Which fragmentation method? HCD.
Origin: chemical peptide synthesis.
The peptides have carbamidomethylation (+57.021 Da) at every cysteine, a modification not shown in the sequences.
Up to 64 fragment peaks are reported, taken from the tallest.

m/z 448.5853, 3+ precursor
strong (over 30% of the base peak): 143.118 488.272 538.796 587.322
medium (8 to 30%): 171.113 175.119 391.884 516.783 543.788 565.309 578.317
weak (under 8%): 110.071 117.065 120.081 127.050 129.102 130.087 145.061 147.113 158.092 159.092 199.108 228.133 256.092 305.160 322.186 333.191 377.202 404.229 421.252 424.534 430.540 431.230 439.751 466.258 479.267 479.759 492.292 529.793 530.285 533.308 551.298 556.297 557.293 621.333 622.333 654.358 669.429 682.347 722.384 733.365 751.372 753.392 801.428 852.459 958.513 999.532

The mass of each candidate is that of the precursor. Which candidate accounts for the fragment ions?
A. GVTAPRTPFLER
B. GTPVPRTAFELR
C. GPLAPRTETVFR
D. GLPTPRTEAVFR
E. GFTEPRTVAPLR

GLPTPRTEAVFR, option D. Per candidate, the matched b and y ions number 1 for A, 1 for B, 4 for C, 11 for D and 1 for E.

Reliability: 99%
Assigned peaks: imm(F) 120.081, a2 143.118, y1-NH3 158.092, b2 171.113, y1 175.119, int PT 199.108, y2-NH3 305.160, y2 322.186, y10+++ 391.884, y3-NH3 404.229, y3 421.252, y7-NH3++ 431.230, y8-H2O++ 479.267, y8-NH3++ 479.759, y8++ 488.272, y4 492.292, y9-H2O++ 529.793, y9-NH3++ 530.285, y9++ 538.796, y10-H2O++ 578.317, y10++ 587.322, y5 621.333, int PRTEAV 654.358, int PTPRTE 682.347, y6 722.384, b8 852.459, y8-NH3 958.513